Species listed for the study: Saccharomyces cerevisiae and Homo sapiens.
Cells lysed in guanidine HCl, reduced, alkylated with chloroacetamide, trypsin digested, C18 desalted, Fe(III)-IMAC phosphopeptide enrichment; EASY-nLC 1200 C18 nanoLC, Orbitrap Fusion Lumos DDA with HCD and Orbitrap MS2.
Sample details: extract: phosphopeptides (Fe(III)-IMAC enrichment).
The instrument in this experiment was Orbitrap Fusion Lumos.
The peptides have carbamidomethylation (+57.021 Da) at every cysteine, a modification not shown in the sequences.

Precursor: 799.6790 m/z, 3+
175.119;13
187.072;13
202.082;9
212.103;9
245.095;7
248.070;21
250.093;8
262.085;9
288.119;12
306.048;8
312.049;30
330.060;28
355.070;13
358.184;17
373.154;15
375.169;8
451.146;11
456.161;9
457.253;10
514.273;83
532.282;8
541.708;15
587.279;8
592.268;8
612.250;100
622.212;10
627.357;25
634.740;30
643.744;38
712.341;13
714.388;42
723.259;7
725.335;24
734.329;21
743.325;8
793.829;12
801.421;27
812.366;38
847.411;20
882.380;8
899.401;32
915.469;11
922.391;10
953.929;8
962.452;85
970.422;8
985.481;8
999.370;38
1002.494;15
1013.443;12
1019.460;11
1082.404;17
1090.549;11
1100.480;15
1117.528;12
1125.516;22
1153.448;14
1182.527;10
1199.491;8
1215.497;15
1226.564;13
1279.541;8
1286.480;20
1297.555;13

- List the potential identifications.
  SCKPNFIDGYDSNSSIGVNS[+79.9663]R (99%)

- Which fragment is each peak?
  y1 at 175.119, int(SN) at 202.082, int(PN) at 212.103, b2 at 248.070, y3-H3PO4 at 358.184, int(DGYD) at 451.146, y3 at 456.161, y4-H3PO4 at 457.253, y5-H3PO4 at 514.273, int(PNFID) at 587.279, y5 at 612.250, y6-H3PO4 at 627.357, y7-H3PO4 at 714.388, y6 at 725.335, b6 at 734.329, y8-H3PO4 at 801.421, y7 at 812.366, b7 at 847.411, y8-NH3 at 882.380, y8 at 899.401, y9-H3PO4 at 915.469, y10-H3PO4 at 1002.494, y9 at 1013.443, b9 at 1019.460, y10 at 1100.480, y11-H3PO4 at 1117.528, b10 at 1182.527, y11 at 1215.497, b11-H2O at 1279.541, b11 at 1297.555